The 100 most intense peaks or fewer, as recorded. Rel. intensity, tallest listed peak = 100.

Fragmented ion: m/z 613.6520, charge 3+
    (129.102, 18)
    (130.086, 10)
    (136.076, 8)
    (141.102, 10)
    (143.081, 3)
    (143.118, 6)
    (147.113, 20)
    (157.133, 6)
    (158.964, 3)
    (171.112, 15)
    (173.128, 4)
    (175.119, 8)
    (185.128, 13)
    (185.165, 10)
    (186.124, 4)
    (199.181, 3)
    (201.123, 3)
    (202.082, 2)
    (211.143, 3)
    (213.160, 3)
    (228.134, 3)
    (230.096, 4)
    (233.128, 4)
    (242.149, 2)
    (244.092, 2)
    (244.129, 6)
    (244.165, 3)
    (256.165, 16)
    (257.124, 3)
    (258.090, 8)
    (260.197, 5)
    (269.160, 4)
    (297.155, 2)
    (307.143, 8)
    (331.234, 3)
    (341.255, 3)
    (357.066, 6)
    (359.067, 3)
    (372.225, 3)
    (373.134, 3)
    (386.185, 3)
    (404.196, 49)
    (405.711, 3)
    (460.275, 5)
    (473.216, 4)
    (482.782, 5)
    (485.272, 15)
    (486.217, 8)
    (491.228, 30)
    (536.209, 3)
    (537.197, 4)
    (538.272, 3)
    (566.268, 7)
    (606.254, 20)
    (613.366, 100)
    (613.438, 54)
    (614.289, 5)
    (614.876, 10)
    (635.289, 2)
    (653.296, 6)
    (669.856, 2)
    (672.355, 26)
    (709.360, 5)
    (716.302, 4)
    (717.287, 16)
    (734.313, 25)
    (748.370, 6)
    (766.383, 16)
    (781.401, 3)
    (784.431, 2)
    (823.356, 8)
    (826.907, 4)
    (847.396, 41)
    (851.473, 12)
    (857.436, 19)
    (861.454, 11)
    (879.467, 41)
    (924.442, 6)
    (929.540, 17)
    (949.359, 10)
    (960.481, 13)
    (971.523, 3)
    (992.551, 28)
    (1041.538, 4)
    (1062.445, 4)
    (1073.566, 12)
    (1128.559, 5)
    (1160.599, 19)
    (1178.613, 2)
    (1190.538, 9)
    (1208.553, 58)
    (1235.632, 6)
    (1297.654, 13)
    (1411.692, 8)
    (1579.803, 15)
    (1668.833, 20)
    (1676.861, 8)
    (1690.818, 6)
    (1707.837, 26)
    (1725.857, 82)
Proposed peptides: {"IGGSINHSLILQDSPC[Carbamidomethyl]K": 0.99}
PTMs: carbamidomethylation on C16
Elemental formula: C78H131N23O26S
Monoisotopic mass: 1837.9356 Da
Precursor mass error: -0.8 ppm
Share of listed intensity explained: 51%
Protein's organism: Nitrososphaera viennensis
Measured neutral mass: 1837.934 Da
Stretches of unproven order: S4-I5
Interpreted peaks: 129.102 (y1-H2O) | 130.086 (y1-NH3) | 143.118 (a2) | 147.113 (y1) | 171.112 (b2) | 173.128 (internal SI-CO) | 201.123 (internal SI) | 202.082 (internal GGS) | 228.134 (b3) | 230.096 (internal PC[Carbamidomethyl]-CO) | 242.149 (internal LQ) | 244.092 (internal QD) | 258.090 (internal PC[Carbamidomethyl]) | 297.155 (b4-H2O) | 307.143 (y2) | 386.185 (y3-H2O) | 404.196 (y3) | 473.216 (y4-H2O) | 491.228 (y4) | 606.254 (y5) | 716.302 (y6-H2O) | 717.287 (y6-NH3) | 734.313 (y6) | 748.370 (b8-H2O) | 766.383 (b8) | 847.396 (y7) | 851.473 (a9) | 861.454 (b9-H2O) | 879.467 (b9) | 960.481 (y8) | 992.551 (b10) | 1073.566 (y9) | 1160.599 (y10) | 1297.654 (y11) | 1411.692 (y12) | 1668.833 (y15) | 1707.837 (y16-H2O) | 1725.857 (y16)

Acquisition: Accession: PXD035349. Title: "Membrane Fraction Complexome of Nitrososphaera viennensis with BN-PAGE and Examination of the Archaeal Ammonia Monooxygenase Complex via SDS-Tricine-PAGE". The sample was obtained from Nitrososphaera viennensis EN76. Sample details: strain: EN76; material: membrane fraction; medium: freshwater medium with ammonium chloride and pyruvate; setting: continuous bioreactor culture; extract: n-dodecyl-beta-D-maltoside solubilised membrane proteins, gel bands. The digest was prepared with trypsin. These spectra were measured on Q Exactive HF. The peak lists were processed by MaxQuant, which moves fragments of known charge to their 1+ m/z.